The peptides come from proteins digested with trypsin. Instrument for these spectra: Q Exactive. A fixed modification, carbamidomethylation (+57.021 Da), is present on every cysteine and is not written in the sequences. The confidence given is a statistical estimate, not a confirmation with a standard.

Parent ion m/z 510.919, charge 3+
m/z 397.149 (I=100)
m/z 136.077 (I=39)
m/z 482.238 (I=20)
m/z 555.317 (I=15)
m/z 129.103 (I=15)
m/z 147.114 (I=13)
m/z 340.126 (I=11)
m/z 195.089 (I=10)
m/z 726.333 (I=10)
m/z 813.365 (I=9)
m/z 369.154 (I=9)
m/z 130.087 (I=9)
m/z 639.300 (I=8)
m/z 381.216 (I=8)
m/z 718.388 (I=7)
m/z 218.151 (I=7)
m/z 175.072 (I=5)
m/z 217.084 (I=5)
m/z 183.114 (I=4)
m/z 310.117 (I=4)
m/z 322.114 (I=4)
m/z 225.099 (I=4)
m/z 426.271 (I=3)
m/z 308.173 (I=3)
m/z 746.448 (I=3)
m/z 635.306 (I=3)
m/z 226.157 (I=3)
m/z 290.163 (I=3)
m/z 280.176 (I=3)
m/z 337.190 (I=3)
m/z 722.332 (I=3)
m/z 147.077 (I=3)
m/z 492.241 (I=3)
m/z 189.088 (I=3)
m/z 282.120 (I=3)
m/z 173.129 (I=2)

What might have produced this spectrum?
KPTVEYSSEEYAK
P(correct): 0.99

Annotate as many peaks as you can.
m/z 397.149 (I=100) none
m/z 136.077 (I=39) imm Y
m/z 482.238 (I=20) none
m/z 555.317 (I=15) b5
m/z 129.103 (I=15) y1-H2O
m/z 147.114 (I=13) y1
m/z 340.126 (I=11) none
m/z 195.089 (I=10) none
m/z 726.333 (I=10) y6
m/z 813.365 (I=9) y7
m/z 369.154 (I=9) none
m/z 130.087 (I=9) y1-NH3
m/z 639.300 (I=8) y5
m/z 381.216 (I=8) y3
m/z 718.388 (I=7) b6
m/z 218.151 (I=7) y2
m/z 175.072 (I=5) none
m/z 217.084 (I=5) none
m/z 183.114 (I=4) none
m/z 310.117 (I=4) none
m/z 322.114 (I=4) none
m/z 225.099 (I=4) none
m/z 426.271 (I=3) b4
m/z 308.173 (I=3) none
m/z 746.448 (I=3) none
m/z 635.306 (I=3) none
m/z 226.157 (I=3) b2
m/z 290.163 (I=3) none
m/z 280.176 (I=3) none
m/z 337.190 (I=3) none
m/z 722.332 (I=3) none
m/z 147.077 (I=3) none
m/z 492.241 (I=3) y4-H2O
m/z 189.088 (I=3) none
m/z 282.120 (I=3) none
m/z 173.129 (I=2) none

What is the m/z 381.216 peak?
m/z: 381.216 | Ion: y3 | Description: the last 3 residues (YAK), charge 1+

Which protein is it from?
Tropinone reductase homolog At5g06060 (At5g06060, Q9LHT0), residues 103 to 115.